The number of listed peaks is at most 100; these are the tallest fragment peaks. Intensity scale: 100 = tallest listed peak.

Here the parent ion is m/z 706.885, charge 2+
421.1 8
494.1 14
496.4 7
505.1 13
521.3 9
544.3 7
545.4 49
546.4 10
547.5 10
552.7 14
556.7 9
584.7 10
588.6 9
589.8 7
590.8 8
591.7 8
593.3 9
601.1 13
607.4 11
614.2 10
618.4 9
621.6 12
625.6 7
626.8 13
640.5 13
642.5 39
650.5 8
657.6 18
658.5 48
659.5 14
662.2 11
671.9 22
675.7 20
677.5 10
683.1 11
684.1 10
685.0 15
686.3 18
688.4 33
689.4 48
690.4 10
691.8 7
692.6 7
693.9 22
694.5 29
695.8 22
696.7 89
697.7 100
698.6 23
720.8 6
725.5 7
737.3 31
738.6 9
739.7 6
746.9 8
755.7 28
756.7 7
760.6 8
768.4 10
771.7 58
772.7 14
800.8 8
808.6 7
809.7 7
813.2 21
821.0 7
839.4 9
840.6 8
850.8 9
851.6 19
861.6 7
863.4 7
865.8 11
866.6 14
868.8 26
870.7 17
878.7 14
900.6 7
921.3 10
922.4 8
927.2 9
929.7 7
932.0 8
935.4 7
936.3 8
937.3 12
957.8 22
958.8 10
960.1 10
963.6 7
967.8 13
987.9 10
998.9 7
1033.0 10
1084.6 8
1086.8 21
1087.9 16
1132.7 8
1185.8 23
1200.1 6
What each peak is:
545.4: y5
658.5: y6 +L
771.7: y7 +I
870.7: y8 +V
957.8: y9 +S
1086.8: y10 +E
1185.8: y11 +V
650.5: y12 2+ +N
642.5: b6
868.8: b8 +IL
625.6: b6-NH3
738.6: b7-NH3
697.7: p-H2O 2+
546.4: y5 13C
659.5: y6 13C
772.7: y7 13C
958.8: y9 13C
1087.9: y10 13C
Likeliest peptide: INVESVILPDGEK, probability 0.99
Monoisotopic mass: 1411.7559 Da
Matched intensity: 32%
Measured neutral mass: 1411.755 Da

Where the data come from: The sample was obtained from Selaginella moellendorffii. Sample conditions: run type: fraction series; material: green tissue; extract: native protein extract, size exclusion chromatography; fraction: SEC fraction 03. Peptides were generated by digestion with trypsin. These spectra were measured on Orbitrap Fusion Lumos. Fragment m/z values are accurate only to about 0.5.